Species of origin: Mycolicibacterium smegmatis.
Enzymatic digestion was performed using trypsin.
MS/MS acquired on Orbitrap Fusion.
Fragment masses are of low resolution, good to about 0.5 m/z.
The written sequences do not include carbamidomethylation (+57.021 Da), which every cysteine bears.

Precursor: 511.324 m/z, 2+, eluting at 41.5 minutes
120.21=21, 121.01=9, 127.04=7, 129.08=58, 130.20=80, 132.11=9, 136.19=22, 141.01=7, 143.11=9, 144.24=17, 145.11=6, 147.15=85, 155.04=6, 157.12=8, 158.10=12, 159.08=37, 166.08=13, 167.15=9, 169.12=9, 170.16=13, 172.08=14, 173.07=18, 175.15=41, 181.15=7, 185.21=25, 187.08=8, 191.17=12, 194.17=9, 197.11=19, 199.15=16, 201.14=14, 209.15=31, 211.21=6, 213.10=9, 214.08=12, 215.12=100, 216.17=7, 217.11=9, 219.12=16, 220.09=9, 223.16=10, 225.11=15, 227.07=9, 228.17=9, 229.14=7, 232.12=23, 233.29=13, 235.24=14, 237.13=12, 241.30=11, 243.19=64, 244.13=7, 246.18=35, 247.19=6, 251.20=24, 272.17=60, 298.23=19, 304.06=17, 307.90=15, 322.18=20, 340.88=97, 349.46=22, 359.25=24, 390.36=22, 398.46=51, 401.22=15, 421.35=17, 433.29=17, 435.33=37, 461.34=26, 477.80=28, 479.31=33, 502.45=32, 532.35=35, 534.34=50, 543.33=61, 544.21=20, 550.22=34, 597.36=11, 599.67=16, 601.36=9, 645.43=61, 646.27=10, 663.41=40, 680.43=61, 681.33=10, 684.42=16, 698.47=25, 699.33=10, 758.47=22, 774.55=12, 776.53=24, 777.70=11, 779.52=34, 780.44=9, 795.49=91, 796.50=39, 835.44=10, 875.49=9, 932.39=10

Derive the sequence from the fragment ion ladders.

Given a precursor m/z of 511.324 and a charge of 2+, the neutral mass equals 1020.633 Da.

y series from the C-terminal end, starting value H2O + H+ (19.018):
y1 147.15: +128.13 = K/Q
y2 246.18: +99.03 = V
y3 359.25: +113.07 = L/I
y5 543.33: +184.08 = a gap, perhaps A + L/I, or P + S
y6 680.43: +137.10 = H
y7 779.52: +99.09 = V
From the final y ion to the full peptide (MH+): 242.12 = a gap, perhaps E + L/I, or K/Q + N

Series: b; read from: N-terminus; start: a proton (1.007):
b2 243.19: +242.18 = a gap, perhaps E + L/I, or K/Q + N
b4 479.31: +236.12 = a gap, perhaps H + V
b5 550.22: +70.91 = A
b6 663.41: +113.19 = L/I
b7 776.53: +113.12 = L/I
b8 875.49: +98.96 = V
From the last b ion to the whole peptide (MH+ - H2O): 128.14 = K/Q

Putting the steps together: [gap 242.18]VHALLV(K/Q). This is not a full sequence. Any L could be I.

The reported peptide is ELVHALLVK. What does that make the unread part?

Gap 242.18 -> EL (242.127)
Its calculated mass is 1020.633 Da, and the precursor gives 1020.633.

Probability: 0.99
Peaks accounted for: 147.15 is y1 +K, 246.18 is y2 +V, 359.25 is y3 +L, 543.33 is y5 +AL, 272.17 is y5²⁺, 680.43 is y6 +H, 340.88 is y6²⁺, 779.52 is y7 +V, 390.36 is y7²⁺, 243.19 is b2 +EL, 479.31 is b4 +VH, 550.22 is b5 +A, 663.41 is b6 +L, 776.53 is b7 +L, 875.49 is b8 +V, 129.08 is y1-H2O, 228.17 is y2-H2O, 225.11 is b2-H2O, 532.35 is b5-H2O, 758.47 is b7-H2O, 215.12 is a2, 502.45 is precursor-H2O²⁺, 544.21 is y5 isotope, 681.33 is y6 isotope, 777.70 is b7 isotope, 780.44 is y7 isotope